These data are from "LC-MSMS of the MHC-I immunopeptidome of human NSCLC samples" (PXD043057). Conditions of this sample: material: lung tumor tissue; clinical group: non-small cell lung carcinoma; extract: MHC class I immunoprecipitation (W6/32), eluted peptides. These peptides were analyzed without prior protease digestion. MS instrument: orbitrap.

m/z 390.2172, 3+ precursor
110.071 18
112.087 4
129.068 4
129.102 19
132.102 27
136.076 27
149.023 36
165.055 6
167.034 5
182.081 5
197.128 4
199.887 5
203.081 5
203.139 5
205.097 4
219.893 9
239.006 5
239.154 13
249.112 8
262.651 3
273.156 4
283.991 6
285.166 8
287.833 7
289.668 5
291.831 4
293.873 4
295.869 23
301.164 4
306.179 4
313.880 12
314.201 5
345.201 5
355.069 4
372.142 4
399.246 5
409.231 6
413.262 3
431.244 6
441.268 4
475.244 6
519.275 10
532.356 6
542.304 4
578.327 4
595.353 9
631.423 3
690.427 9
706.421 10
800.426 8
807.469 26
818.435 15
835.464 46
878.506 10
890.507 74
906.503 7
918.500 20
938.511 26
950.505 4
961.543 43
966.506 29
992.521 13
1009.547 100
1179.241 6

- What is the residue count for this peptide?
  9 residues long.

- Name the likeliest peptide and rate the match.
  RQRHKEMAL (secure)

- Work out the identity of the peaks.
  y1 +L = 132.102 | y2 +A = 203.139 | b2 +RQ = 285.166 | b3 +R = 441.268 | b4 +H = 578.327 | b4²⁺ = 289.668 | b5 +K = 706.421 | b6 +E = 835.464 | b7 +M = 966.506 | b8²⁺ +A = 519.275 | b5-NH3²⁺ = 345.201 | b6-NH3 = 818.435 | b6-H2O²⁺ = 409.231 | b7-NH3²⁺ = 475.244 | a6 = 807.469 | a7 = 938.511 | imm(H) = 110.071 | imm(R-NH3) = 112.087